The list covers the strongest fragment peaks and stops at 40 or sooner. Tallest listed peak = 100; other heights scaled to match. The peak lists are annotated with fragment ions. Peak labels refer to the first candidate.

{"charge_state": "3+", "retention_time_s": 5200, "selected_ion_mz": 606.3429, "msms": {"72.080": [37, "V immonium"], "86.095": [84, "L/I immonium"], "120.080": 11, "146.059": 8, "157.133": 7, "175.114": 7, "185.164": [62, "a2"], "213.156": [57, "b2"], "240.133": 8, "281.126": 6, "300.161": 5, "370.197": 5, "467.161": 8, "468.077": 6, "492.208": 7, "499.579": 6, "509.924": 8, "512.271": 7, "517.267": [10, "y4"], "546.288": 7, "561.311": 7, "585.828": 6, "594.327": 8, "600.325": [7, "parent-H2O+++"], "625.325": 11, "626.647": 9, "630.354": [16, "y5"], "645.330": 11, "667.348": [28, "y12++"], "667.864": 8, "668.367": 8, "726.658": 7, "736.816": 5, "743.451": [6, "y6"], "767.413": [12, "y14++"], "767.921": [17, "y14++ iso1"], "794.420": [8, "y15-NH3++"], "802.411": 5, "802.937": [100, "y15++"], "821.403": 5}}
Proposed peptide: LVASLPDGSVLLLENVR with a sodium ion in place of a proton (+21.982 Da); the site is not settled (40%)
Observed mass: 1816.007 Da

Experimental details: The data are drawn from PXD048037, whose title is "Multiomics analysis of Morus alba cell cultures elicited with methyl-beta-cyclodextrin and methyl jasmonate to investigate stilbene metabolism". The sample was taken from Morus alba. Morus alba cell suspension cultures were elicited with methyl-beta-cyclodextrin plus methyl jasmonate to study stilbene biosynthesis. Elicited and control cultures were sampled over a time course, and label-free proteomics was run at 24, 48 and 72 hours alongside RNA-seq used to reannotate the genome. Protein digestion was performed with trypsin. MS2 spectra: CID, acquired on 6550 iFunnel Q-TOF LC/MS.